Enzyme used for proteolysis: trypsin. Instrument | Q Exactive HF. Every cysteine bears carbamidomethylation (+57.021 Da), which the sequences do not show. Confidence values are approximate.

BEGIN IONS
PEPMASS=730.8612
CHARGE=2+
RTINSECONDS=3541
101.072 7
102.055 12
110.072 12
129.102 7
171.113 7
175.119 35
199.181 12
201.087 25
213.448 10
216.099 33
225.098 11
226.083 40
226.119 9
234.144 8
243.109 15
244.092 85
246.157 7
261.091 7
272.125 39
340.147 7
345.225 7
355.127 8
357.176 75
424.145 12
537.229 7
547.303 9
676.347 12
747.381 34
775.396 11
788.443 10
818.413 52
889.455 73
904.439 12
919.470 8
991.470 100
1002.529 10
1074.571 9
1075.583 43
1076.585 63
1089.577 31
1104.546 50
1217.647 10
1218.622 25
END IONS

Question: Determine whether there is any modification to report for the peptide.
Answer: None.

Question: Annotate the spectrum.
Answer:
ion	m/z
y9	889.455
y8	818.413
b2-17	226.083
internal AAE	272.125
y1	175.119
y7	747.381
y11	1089.577
y12	1218.622
b2	243.109
immonium E	102.055
y6	676.347
b2-18	225.098
y10	1002.529
y5	547.303
b3-17	355.127
y2	246.157
a1	101.072

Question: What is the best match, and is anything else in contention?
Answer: {"QNESLAAAEMLGAR": "99%"}